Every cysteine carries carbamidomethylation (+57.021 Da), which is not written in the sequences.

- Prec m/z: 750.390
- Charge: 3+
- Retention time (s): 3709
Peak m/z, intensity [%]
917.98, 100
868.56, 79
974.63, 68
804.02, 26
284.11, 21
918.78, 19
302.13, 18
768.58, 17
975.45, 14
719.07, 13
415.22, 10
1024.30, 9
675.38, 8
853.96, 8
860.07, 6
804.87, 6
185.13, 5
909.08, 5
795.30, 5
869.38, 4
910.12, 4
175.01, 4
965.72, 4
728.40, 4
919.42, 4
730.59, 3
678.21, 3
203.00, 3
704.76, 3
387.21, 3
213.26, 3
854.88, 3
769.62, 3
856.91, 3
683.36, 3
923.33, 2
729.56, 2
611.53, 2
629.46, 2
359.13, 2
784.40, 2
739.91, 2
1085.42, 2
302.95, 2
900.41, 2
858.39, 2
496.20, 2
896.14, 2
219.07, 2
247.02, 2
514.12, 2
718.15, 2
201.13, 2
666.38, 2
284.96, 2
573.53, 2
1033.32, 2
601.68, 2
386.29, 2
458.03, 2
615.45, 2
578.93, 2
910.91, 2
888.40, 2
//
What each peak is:
- 675.38: y13 2+
- 719.07: y14 2+
- 768.58: y15 2+
- 804.02: y16 2+
- 868.56: y17 2+
- 917.98: y18 2+
- 974.63: y19 2+
- 1024.30: y20 2+
- 203.00: b2
- 302.13: b3
- 415.22: b4
- 900.41: b9
- 185.13: b2-H2O
- 284.11: b3-H2O
- 175.01: a2
Leading candidate: DSVIVEAVSGTTGAGRRPDFSK - 90%
Elemental formula: C95H157N29O34
Matched intensity: 70%
Cleavages seen: 8 of 21
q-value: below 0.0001
From protein: N-acetyl-gamma-glutamyl-phosphate reductase (argC, D6GTX7)
Taxon: Filifactor alocis
Neutral mass: 2248.148 Da
Residues whose order the peaks leave open: D1-S2, G10-K22

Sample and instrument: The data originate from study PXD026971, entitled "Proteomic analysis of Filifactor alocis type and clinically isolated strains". Biological source: Filifactor alocis. Experimental condition: material: cells; medium: fastidious anaerobe agar; time: 3 days; extract: tryptic digest (PreOmics iST). Proteins were cut into peptides with trypsin. How were the spectra acquired? On Orbitrap Fusion, using HCD. Low-resolution MS/MS; allow 0.5 m/z on fragment masses.